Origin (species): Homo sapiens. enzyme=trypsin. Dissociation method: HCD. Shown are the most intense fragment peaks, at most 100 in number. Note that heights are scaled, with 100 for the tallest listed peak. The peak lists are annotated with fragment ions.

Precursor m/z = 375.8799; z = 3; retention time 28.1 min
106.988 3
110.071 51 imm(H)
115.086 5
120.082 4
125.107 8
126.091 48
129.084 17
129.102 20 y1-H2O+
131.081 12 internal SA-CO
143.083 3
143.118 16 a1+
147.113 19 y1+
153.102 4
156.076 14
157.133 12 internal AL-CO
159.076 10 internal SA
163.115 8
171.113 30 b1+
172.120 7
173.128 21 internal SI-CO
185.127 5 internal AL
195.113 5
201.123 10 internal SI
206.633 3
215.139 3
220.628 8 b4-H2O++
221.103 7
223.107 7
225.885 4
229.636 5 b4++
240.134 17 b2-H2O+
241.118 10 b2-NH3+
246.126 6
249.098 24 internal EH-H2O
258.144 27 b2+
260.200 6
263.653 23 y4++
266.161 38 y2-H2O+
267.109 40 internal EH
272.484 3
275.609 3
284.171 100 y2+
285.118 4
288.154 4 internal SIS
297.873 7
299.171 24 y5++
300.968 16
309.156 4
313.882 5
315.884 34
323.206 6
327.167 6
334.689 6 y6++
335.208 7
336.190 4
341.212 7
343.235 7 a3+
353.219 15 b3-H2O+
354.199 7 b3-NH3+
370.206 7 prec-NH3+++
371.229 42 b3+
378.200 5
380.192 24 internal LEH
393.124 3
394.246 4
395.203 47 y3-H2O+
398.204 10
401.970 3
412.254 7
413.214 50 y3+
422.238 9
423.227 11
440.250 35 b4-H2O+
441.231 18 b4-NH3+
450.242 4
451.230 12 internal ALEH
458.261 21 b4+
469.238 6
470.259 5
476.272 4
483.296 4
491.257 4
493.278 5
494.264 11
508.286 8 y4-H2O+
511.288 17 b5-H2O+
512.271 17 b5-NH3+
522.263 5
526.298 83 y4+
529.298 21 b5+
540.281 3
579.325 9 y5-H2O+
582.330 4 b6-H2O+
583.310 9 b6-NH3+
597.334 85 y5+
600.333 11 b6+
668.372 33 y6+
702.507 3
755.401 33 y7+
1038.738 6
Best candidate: (ac)-KSISAALEHK, 99%
PTMs: acetylation on the N-terminus | Elemental formula: C49H84N14O16 | Backbone bonds with an ion: 9 of 9 | Protein's organism: Homo sapiens | Measured neutral mass: 1124.618 Da